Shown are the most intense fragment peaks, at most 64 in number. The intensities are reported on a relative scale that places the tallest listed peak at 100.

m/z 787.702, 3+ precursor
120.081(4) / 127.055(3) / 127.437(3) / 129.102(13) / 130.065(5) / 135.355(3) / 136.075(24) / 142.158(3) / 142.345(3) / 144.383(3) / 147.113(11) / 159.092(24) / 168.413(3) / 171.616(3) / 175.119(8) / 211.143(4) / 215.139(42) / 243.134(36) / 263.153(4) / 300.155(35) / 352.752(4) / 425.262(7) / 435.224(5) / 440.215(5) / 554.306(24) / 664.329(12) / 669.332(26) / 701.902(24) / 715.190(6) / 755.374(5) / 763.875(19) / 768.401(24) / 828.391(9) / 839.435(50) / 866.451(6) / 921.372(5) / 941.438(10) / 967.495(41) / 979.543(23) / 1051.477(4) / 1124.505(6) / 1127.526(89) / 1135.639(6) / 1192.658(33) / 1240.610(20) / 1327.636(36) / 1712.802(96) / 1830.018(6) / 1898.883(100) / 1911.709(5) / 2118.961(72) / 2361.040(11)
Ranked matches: {"LEGYWGEAQSLC(cam)QAVDEHLR": "high, 99%"}
Modified residues: carbamidomethylation on C12
Chemical formula: C102H153N29O34S
Calculated mass: 2360.0855 Da
Protein: Neurabin-2 (PPP1R9B, Q96SB3)
Protein positions: 723-742
Species: Homo sapiens
Stretches of unproven order: A8-Q9, H18-L19
Fragment matches:
120.081(4) "none" / 127.055(3) "none" / 127.437(3) "none" / 129.102(13) "none" / 130.065(5) "none" / 135.355(3) "none" / 136.075(24) "Imm-Y" / 142.158(3) "none" / 142.345(3) "none" / 144.383(3) "none" / 147.113(11) "none" / 159.092(24) "Imm-W" / 168.413(3) "none" / 171.616(3) "none" / 175.119(8) "y1" / 211.143(4) "none" / 215.139(42) "a2" / 243.134(36) "b2" / 263.153(4) "none" / 300.155(35) "b3" / 352.752(4) "none" / 425.262(7) "y3" / 435.224(5) "none" / 440.215(5) "none" / 554.306(24) "y4" / 664.329(12) "y11(2+)" / 669.332(26) "y5" / 701.902(24) "none" / 715.190(6) "none" / 755.374(5) "none" / 763.875(19) "y13(2+)" / 768.401(24) "y6" / 828.391(9) "y14(2+)" / 839.435(50) "y7" / 866.451(6) "none" / 921.372(5) "none" / 941.438(10) "y16-NH3(2+)" / 967.495(41) "y8" / 979.543(23) "none" / 1051.477(4) "y18-NH3(2+)" / 1124.505(6) "y19(2+)" / 1127.526(89) "y9" / 1135.639(6) "none" / 1192.658(33) "none" / 1240.610(20) "y10" / 1327.636(36) "y11" / 1712.802(96) "y15" / 1830.018(6) "none" / 1898.883(100) "y16" / 1911.709(5) "none" / 2118.961(72) "y18" / 2361.040(11) "none"

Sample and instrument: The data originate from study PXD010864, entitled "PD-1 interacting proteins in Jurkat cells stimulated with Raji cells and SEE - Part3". Origin (species): Homo sapiens. Sample conditions: strain: Jurkat T cells with Raji B cells; material: cell lysate; extract: Strep-Tactin affinity purification of PD-1 complexes. Proteolysis: trypsin. Analysis was carried out on Orbitrap Fusion Lumos. Note that fragments of known charge are reported as if singly charged.